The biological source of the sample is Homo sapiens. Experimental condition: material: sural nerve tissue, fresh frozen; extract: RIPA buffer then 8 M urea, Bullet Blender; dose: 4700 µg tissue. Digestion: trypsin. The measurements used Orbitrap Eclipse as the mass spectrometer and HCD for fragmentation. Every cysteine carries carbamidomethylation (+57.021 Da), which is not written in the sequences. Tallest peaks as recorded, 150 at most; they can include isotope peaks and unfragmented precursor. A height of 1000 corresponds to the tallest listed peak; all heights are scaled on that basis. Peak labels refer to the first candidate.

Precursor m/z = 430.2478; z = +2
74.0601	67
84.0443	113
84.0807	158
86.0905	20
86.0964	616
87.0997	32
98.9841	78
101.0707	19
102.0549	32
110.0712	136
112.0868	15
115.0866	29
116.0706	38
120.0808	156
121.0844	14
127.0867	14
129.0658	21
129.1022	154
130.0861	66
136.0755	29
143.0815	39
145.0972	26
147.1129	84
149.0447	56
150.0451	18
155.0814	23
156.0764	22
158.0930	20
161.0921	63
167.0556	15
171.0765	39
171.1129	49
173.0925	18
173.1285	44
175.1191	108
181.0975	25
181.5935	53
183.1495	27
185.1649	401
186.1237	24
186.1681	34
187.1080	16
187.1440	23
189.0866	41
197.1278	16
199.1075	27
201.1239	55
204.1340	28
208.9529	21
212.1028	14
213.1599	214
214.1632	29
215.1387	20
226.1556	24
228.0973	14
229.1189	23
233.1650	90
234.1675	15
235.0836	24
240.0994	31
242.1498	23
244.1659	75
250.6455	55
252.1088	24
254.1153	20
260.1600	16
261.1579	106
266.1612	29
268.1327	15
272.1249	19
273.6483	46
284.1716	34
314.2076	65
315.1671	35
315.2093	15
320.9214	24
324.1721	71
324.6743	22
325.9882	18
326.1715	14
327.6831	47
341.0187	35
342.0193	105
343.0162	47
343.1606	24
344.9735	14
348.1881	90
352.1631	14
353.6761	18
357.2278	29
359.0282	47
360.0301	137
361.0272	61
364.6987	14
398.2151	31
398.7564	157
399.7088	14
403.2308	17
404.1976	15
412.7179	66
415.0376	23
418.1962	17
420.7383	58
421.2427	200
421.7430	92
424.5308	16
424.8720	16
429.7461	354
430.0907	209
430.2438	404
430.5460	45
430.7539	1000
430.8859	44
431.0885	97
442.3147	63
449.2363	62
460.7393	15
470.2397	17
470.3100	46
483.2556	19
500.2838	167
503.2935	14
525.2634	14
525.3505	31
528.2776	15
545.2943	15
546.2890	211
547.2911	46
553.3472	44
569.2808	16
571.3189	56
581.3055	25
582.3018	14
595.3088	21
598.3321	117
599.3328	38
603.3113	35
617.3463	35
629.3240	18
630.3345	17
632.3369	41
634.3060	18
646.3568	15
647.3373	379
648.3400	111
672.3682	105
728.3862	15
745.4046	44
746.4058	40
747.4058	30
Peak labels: y1 +K = 147.11, y2 +G = 204.13, y3 +G = 261.16, y4 +S = 348.19, y5 +T = 449.24, y6 +P = 546.29, y6^2 = 273.65, y7 +T = 647.34, y7^2 = 324.17, b2 +LV = 213.16, b3 +T = 314.21, y1-18 = 129.10, y1-17 = 130.09, y2-18 = 186.12, y2-17 = 187.11, y6-18 = 528.28, y7-18 = 629.32, y7-18^2 = 315.17, y8-18^2 = 364.70, a2 = 185.16, precursor-18^2 = 421.24, internal PTSG = 343.16, imm. T = 74.06, imm. K-17 = 84.08, imm. L/I = 86.10, imm. L/I isotope = 87.10, a2 isotope = 186.17, b2 isotope = 214.16, b3 isotope = 315.21, y7^2 isotope = 324.67, precursor-18^2 isotope = 421.74, y6 isotope = 547.29, y7 isotope = 648.34
ID: LVTPTSGGK, probability 99%
Modified residues: none
Chemical formula: C37H66N10O13
Calculated monoisotopic mass: 858.4811 Da
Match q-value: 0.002
Taxon: Homo sapiens
Precursor neutral mass: 858.481 Da
Order not fixed by the main ion series: L1-V2